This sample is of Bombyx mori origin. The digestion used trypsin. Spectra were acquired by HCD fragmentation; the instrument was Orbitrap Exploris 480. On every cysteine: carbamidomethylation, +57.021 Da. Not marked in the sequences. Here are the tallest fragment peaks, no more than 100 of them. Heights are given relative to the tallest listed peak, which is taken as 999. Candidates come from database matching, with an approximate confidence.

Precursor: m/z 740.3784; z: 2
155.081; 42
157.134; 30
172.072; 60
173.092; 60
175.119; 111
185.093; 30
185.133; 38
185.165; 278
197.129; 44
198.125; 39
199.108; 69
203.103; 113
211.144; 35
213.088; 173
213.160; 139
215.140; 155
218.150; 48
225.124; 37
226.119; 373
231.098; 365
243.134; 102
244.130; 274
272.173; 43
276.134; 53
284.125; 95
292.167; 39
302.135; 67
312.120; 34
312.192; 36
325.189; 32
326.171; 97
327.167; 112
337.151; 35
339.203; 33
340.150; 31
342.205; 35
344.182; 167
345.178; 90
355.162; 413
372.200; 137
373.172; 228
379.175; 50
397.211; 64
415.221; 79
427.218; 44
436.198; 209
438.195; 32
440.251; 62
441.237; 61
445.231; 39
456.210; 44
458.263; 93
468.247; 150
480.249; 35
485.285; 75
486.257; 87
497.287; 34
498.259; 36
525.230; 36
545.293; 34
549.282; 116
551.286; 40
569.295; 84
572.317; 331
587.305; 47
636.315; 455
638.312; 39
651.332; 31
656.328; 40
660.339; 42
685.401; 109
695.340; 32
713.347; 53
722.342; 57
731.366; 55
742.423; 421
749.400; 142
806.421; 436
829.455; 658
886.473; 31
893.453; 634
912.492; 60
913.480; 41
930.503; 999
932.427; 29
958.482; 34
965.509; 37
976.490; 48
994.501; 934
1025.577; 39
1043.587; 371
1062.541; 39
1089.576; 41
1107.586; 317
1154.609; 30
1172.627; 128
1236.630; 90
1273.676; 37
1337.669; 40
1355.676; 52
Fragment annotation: 155.08 = internal AT-H2O | 173.09 = internal AT | 175.12 = y1 | 197.13 = internal LT-H2O | 203.10 = internal TE-CO | 213.09 = internal TE-H2O | 215.14 = internal LT | 225.12 = internal EL-H2O | 226.12 = b3-H2O | 231.10 = internal TE | 243.13 = internal EL | 244.13 = b3 | 284.13 = internal ATE-H2O | 302.14 = internal ATE | 326.17 = internal TEL-H2O | 344.18 = internal TEL | 345.18 = a4 | 355.16 = b4-H2O | 372.20 = y4-CH4SO | 373.17 = b4 | 379.18 = y3 | 415.22 = internal ATEL | 436.20 = y4 | 445.23 = internal TELT | 458.26 = a5 | 468.25 = b5-H2O | 485.29 = y5-CH4SO | 486.26 = b5 | 545.29 = y11-H2O^2 | 549.28 = y5 | 569.30 = b6-H2O | 572.32 = y6-CH4SO | 587.31 = b6 | 636.32 = y6 | 656.33 = b7-H2O | 660.34 = y13-H2O^2 | 685.40 = y7-CH4SO | 713.35 = b8-H2O | 731.37 = b8 | 742.42 = y8-CH4SO | 749.40 = y7 | 806.42 = y8 | 829.46 = y9-CH4SO | 893.45 = y9 | 930.50 = y10-CH4SO | 976.49 = y10-H2O | 994.50 = y10 | 1043.59 = y11-CH4SO | 1089.58 = y11-H2O | 1107.59 = y11 | 1172.63 = y12-CH4SO | 1236.63 = y12 | 1273.68 = y13-CH4SO | 1337.67 = y13
Peptide: AATELTSGISLGGM[Oxidation]R
Confidence: 99%
Precursor mass error: +1.6 ppm
Backbone bonds with an ion: 12 of 14
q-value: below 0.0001
Source protein: N-acetylneuraminate lyase (A0A8R2R6R7)
Taxon: Bombyx mori
Measured neutral mass: 1478.742 Da
Order taken from the database: G13-M14